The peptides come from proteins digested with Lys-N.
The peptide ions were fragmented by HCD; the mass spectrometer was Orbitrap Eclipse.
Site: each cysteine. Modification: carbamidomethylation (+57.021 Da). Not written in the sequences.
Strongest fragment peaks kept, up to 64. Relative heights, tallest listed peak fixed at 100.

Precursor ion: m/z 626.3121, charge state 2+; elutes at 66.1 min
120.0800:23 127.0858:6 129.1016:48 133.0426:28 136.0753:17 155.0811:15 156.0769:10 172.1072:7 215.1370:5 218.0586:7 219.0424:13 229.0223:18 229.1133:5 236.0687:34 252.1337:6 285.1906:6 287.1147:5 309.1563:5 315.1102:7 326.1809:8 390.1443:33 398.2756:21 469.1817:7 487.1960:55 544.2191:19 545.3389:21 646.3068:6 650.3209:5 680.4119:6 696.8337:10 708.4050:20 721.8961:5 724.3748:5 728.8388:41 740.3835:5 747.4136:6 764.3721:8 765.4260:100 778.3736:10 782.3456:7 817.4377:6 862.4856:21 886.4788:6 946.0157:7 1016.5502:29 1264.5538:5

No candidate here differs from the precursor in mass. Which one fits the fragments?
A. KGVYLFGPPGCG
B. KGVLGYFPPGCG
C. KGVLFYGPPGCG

Option C.

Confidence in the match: 99%
Labelled peaks:
120.0800: imm. F
127.0858: int GP-CO
133.0426: imm. C(cam)
136.0753: imm. Y
155.0811: int GP
218.0586: y2-H2O
236.0687: y2
252.1337: int GPP
285.1906: b3
309.1563: int GPPG
315.1102: int PGC
390.1443: y4
398.2756: b4
487.1960: y5
544.2191: y6
545.3389: b5
680.4119: a6
708.4050: b6
747.4136: b7-H2O
765.4260: b7
862.4856: b8
1016.5502: b10